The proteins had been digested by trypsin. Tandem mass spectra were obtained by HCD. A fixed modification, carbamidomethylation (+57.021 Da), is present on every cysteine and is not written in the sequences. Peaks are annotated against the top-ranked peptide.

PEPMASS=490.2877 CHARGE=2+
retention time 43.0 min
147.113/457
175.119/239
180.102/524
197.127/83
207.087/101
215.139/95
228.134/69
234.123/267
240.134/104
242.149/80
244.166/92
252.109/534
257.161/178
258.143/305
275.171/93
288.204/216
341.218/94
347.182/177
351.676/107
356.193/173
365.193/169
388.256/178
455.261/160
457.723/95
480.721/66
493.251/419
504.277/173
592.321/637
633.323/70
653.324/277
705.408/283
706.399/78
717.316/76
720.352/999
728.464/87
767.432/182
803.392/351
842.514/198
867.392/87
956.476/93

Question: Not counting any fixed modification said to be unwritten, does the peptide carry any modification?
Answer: No reportable modification.

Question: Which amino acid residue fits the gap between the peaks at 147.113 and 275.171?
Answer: Delta = 128.058; match: glutamine (Q) (residue mass 128.059).

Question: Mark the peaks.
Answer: 147.113 -> y1 +K | 275.171 -> y2 +Q | 388.256 -> y3 +L | 244.166 -> y4^2 +V | 728.464 -> y6 +IQ | 842.514 -> y7 +N | 252.109 -> b2 +HN | 365.193 -> b3 +I | 493.251 -> b4 +Q | 592.321 -> b5 +V | 705.408 -> b6 +L | 257.161 -> y2-H2O | 258.143 -> y2-NH3 | 347.182 -> b3-H2O | 228.134 -> internal-NI | 242.149 -> internal-IQ | 341.218 -> internal-IQV | 356.193 -> internal-NIQ | 455.261 -> internal-NIQV

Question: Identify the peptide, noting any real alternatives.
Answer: HNIQVLQK
Estimated confidence: very high

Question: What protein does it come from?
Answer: Alanine racemase (B9G79_03755, A0A1Z3N5I5, Bdellovibrio bacteriovorus), residues 18 to 25.

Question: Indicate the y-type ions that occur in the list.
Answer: y1, y2, y3, y4, y6 and y7.

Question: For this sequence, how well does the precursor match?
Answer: Theoretical m/z = 490.2878, thus error = -0.2 ppm.

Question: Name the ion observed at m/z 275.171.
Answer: The signal at m/z 275.171 is annotated y2: the last 2 residues (QK), charge 1+.